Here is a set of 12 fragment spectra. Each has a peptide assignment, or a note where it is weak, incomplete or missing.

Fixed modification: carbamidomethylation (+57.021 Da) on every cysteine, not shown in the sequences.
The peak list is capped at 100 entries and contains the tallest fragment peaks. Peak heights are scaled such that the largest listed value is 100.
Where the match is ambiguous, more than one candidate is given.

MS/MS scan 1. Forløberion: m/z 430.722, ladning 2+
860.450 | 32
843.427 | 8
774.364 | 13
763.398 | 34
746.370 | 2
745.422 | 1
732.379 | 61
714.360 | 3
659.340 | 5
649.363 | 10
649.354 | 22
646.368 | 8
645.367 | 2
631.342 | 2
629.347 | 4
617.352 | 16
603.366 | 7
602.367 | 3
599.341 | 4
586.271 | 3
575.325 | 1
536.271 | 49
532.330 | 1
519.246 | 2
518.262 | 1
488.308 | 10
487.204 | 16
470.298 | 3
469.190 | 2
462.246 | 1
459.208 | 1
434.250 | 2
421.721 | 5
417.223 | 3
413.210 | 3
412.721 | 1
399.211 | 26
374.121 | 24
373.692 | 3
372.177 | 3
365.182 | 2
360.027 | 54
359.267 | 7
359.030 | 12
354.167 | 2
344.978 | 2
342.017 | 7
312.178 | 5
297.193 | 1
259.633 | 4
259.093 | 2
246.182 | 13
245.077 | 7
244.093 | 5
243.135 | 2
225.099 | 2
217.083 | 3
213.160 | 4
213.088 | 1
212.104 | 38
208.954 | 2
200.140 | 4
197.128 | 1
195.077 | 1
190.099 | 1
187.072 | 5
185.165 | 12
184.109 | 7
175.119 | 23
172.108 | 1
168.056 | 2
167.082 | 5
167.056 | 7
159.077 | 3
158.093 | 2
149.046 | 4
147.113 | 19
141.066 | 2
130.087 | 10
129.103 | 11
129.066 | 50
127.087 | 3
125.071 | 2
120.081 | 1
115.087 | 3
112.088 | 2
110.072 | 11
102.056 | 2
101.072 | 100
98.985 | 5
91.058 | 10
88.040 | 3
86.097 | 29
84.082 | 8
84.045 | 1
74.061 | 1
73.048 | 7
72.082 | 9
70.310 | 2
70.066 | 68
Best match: GADEELVK (prob. 95%)
Bond coverage: 6 of 7
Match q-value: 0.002
Taxon: Enterobacter cloacae
Marked peaks:
147.113 y1
246.182 y2
359.267 y3
488.308 y4
617.352 y5
732.379 y6
129.066 b2
244.093 b3
129.103 y1-H2O
130.087 y1-NH3
470.298 y4-H2O
599.341 y5-H2O
101.072 a2
421.721 p-H2O 2+
354.167 EEL-H2O internal
372.177 EEL internal
374.121 DEE internal
487.204 DEEL internal
72.082 V immonium
84.045 E-H2O immonium
84.082 K-NH3 immonium
86.097 L/I immonium
88.040 D immonium
102.056 E immonium

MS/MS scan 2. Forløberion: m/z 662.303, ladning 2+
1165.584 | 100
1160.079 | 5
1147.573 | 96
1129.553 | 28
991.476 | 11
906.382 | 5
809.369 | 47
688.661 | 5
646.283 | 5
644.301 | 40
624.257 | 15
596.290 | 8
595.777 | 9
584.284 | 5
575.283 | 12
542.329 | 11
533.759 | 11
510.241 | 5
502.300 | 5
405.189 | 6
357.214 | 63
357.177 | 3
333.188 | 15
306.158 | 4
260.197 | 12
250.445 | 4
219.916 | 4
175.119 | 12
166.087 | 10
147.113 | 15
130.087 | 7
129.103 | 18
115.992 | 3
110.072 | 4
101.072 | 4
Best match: no peptide assigned

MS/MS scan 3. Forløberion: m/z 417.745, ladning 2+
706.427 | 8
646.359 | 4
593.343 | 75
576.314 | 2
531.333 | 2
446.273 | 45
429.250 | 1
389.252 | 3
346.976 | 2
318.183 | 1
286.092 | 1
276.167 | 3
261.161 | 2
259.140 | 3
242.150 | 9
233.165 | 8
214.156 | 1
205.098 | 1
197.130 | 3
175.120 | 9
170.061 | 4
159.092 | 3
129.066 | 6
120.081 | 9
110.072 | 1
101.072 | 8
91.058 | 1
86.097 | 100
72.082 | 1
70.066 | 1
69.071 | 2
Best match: GAIFGLTR (prob. 95%)
Bond coverage: 6 of 7
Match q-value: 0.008
Taxon: Enterobacter cloacae
Marked peaks:
175.120 y1
276.167 y2
389.252 y3
446.273 y4
593.343 y5
706.427 y6
129.066 b2
242.150 b3
259.140 y2-NH3
429.250 y4-NH3
576.314 y5-NH3
101.072 a2
214.156 a3
205.098 FG internal
233.165 IF-CO internal
261.161 IF internal
318.183 IFG internal
86.097 L/I immonium
120.081 F immonium

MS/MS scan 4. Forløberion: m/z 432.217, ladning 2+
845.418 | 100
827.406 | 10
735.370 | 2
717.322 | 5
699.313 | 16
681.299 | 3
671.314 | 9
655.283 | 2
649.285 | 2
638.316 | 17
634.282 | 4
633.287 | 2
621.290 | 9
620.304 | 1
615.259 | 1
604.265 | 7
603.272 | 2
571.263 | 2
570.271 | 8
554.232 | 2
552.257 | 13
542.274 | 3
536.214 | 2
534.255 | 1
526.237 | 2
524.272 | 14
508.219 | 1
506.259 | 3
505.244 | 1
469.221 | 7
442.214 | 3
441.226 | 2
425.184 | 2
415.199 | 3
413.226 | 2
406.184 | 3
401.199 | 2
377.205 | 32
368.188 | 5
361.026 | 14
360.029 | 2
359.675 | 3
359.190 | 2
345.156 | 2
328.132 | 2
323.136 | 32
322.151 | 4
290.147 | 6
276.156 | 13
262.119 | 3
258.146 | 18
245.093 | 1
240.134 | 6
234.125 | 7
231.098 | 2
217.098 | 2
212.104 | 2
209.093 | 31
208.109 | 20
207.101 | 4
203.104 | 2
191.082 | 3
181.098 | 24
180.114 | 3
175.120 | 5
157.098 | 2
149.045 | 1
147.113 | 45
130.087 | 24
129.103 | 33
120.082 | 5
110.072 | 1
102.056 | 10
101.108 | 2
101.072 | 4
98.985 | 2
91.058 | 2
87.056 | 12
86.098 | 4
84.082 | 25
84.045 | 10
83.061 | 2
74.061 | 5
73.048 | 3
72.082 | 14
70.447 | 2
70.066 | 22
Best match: QPNFTEK (prob. 98%)
Bond coverage: 6 of 6
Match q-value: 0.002
Marked peaks:
147.113 y1
276.156 y2
377.205 y3
524.272 y4
638.316 y5
735.370 y6
368.188 y6 2+
717.322 b6
129.103 y1-H2O
130.087 y1-NH3
258.146 y2-H2O
359.190 y3-H2O
506.259 y4-H2O
620.304 y5-H2O
621.290 y5-NH3
359.675 y6-NH3 2+
208.109 b2-H2O
209.093 b2-NH3
322.151 b3-H2O
323.136 b3-NH3
469.221 b4-H2O
570.271 b5-H2O
699.313 b6-H2O
101.072 a1
203.104 TE-CO internal
212.104 PN internal
231.098 TE internal
234.125 NF-CO internal
262.119 NF internal
70.066 P immonium
74.061 T immonium
84.045 E-H2O immonium
84.082 K-NH3 immonium
87.056 N immonium
101.108 K immonium
102.056 E immonium
120.082 F immonium

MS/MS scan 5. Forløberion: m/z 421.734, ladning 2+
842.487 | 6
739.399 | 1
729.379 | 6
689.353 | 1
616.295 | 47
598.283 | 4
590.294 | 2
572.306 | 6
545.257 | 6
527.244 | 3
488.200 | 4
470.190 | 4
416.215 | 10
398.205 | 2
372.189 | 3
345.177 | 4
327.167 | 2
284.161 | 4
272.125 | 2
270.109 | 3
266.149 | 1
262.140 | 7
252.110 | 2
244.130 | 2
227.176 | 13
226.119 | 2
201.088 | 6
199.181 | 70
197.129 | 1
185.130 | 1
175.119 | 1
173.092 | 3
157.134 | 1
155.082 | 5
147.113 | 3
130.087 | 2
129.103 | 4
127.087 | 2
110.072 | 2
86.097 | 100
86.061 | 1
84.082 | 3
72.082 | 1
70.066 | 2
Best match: no confident match

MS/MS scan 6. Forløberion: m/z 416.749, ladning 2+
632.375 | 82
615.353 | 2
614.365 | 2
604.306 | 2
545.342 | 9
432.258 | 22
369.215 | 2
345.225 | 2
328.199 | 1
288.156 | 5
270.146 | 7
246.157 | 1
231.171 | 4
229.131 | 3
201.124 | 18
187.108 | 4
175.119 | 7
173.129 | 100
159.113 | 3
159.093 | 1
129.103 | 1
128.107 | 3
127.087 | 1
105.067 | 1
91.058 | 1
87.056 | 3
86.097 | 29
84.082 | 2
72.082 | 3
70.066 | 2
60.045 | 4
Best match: SISISVAR (prob. 95%)
Bond coverage: 6 of 7
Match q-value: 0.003
Taxon: Homo sapiens
Marked peaks:
175.119 y1
246.157 y2
345.225 y3
432.258 y4
545.342 y5
632.375 y6
201.124 b2
288.156 b3
229.131 y2-NH3
328.199 y3-NH3
614.365 y6-H2O
615.353 y6-NH3
270.146 b3-H2O
60.045 a1
173.129 a2
159.113 SV-CO internal
187.108 SV internal
72.082 V immonium
86.097 L/I immonium

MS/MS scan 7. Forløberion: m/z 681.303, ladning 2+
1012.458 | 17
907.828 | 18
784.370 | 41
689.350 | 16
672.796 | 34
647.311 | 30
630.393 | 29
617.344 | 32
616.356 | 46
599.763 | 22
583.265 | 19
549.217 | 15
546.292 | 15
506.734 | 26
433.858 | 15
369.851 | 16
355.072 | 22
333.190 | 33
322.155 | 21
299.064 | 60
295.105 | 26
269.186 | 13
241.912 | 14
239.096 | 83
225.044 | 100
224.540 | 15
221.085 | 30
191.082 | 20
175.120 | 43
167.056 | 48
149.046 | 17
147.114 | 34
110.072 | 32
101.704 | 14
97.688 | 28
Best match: YWNNHQADSAR (prob. 95%)
Bond coverage: 5 of 10
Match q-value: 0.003
Marked peaks:
175.120 y1
333.190 y3
647.311 y6
784.370 y7
1012.458 y9
506.734 y9 2+
322.155 a2
672.796 p-NH3 2+
110.072 H immonium

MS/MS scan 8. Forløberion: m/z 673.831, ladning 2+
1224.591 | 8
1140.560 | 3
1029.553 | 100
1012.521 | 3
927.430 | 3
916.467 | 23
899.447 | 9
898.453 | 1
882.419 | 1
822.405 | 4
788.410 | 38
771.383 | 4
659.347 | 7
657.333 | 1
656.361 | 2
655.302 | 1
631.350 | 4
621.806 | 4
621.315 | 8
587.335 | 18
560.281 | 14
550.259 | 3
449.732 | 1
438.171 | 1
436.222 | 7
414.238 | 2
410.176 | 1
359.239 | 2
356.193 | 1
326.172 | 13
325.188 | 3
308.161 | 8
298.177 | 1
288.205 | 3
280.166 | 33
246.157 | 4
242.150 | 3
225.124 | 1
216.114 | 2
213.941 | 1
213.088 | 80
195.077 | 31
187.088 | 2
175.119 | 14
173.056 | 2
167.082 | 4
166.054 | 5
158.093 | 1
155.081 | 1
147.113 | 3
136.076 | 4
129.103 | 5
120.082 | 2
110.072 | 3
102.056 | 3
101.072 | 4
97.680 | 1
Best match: not identified

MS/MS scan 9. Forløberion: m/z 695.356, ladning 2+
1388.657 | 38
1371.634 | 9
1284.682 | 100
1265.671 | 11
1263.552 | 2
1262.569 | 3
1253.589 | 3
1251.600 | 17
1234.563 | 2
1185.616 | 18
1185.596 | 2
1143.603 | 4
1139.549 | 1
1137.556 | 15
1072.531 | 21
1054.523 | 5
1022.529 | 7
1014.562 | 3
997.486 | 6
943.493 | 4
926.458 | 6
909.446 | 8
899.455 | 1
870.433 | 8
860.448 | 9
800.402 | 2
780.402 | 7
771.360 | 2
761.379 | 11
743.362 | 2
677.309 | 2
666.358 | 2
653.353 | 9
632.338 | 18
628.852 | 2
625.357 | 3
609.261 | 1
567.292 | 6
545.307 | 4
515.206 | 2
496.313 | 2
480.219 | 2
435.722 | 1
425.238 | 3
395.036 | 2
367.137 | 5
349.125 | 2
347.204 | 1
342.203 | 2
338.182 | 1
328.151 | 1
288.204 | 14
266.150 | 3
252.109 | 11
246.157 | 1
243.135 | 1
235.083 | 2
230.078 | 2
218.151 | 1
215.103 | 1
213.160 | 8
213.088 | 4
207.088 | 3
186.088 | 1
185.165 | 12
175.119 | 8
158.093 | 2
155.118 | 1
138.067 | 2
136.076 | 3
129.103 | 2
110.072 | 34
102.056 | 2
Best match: no peptide assigned

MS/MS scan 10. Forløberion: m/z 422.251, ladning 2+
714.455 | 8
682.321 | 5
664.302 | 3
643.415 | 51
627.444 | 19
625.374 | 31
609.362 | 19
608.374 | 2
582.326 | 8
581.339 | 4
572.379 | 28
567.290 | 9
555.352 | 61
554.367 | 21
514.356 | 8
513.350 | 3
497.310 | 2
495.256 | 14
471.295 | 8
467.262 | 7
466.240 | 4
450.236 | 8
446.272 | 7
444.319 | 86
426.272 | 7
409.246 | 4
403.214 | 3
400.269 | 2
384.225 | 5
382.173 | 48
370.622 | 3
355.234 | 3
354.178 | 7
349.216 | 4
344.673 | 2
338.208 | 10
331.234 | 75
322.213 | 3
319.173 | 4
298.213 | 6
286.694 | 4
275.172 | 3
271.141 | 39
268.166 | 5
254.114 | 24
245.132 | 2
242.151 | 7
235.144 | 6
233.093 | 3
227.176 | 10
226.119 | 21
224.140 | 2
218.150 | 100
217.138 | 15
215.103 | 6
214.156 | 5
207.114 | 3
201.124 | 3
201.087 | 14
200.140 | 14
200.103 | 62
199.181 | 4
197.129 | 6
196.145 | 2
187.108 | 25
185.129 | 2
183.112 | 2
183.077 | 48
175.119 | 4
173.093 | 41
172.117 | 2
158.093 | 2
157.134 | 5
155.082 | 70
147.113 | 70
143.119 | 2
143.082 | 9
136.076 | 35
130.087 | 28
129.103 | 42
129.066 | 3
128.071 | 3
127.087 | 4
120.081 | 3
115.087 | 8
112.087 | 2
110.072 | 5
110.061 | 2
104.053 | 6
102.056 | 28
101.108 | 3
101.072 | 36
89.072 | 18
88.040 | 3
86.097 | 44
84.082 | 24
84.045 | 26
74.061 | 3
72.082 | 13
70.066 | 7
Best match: EAAQILAK (prob. 98%)
Bond coverage: 7 of 7
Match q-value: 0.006
Marked peaks:
147.113 y1
218.150 y2
331.234 y3
444.319 y4
572.379 y5
286.694 y5 2+
643.415 y6
322.213 y6 2+
714.455 y7
201.087 b2
129.103 y1-H2O
130.087 y1-NH3
200.140 y2-H2O
201.124 y2-NH3
555.352 y5-NH3
349.216 y7-NH3 2+
183.077 b2-H2O
254.114 b3-H2O
382.173 b4-H2O
495.256 b5-H2O
102.056 a1
173.093 a2
115.087 AA-CO internal
143.082 AA internal
157.134 LA-CO internal
185.129 LA internal
199.181 IL-CO internal
200.103 AQ internal
214.156 QI-CO internal
227.176 IL internal
242.151 QI internal
271.141 AAQ internal
298.213 ILA internal
355.234 QIL internal
384.225 AAQI internal
426.272 AQIL internal
84.045 E-H2O immonium
84.082 K-NH3 immonium
86.097 L/I immonium
101.072 Q immonium
101.108 K immonium

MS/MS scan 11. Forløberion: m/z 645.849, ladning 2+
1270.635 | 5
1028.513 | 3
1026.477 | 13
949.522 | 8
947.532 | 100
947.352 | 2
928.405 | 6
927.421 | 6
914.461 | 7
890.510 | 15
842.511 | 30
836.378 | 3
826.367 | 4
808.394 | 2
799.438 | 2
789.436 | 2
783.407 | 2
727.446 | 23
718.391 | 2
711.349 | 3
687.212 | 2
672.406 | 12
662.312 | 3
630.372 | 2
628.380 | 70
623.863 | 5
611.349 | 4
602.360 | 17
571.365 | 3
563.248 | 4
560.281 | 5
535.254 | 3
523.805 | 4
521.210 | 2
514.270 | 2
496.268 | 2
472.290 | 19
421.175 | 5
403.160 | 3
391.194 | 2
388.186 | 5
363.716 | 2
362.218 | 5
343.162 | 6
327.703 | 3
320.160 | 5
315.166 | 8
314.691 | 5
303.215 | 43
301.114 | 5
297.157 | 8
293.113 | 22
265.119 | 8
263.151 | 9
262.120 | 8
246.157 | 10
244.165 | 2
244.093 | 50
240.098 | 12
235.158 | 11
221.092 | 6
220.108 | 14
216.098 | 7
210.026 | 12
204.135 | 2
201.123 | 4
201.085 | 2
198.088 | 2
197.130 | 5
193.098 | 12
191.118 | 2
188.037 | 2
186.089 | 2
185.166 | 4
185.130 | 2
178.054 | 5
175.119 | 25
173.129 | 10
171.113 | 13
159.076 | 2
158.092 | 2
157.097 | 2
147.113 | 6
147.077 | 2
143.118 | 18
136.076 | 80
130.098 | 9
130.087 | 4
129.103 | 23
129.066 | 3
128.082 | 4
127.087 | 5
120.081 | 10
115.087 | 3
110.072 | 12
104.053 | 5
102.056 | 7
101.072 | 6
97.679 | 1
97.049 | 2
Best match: no confident match

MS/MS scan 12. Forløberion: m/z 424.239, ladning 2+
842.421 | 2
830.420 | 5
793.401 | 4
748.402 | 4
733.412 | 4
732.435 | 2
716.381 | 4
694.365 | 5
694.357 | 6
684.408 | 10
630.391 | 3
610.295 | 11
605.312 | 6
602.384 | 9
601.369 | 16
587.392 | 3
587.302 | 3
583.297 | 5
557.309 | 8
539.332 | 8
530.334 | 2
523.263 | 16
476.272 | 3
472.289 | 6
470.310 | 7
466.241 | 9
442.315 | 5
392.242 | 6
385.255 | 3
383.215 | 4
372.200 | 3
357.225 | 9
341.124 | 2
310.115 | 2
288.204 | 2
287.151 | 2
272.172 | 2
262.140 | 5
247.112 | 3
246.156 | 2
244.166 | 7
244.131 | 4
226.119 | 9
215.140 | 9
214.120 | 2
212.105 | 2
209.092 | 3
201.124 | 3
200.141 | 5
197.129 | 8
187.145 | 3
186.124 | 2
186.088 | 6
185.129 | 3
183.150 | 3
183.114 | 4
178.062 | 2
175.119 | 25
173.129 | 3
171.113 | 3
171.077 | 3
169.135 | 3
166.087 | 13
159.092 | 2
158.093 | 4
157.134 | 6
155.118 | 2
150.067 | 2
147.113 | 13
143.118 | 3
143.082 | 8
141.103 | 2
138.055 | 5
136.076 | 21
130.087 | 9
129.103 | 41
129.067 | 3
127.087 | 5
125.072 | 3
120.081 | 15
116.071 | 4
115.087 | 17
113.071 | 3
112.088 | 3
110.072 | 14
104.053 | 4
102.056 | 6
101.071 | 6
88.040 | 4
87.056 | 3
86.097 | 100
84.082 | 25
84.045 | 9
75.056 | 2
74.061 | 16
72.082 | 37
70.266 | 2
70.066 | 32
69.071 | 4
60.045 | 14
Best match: VM[Oxidation]AELLR (prob. 70%); or none of these (prob. 30%)
Marked peaks:
175.119 y1
288.204 y2
530.334 y4
601.369 y5
748.402 y6
247.112 b2
158.093 y1-NH3
684.408 y6-CH4SO
183.114 b2-CH4SO
392.242 p-CH4SO 2+
72.082 V immonium
84.045 E-H2O immonium
86.097 L/I immonium
102.056 E immonium
104.053 M immonium
112.088 R-NH3 immonium

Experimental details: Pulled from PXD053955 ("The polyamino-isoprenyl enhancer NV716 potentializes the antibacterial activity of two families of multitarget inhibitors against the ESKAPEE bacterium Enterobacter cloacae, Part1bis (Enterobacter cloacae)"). The biological source of the sample is Enterobacter cloacae. enzyme=trypsin. Acquisition was done on Q Exactive Plus. The peak lists were processed by MaxQuant, which moves fragments of known charge to their 1+ m/z.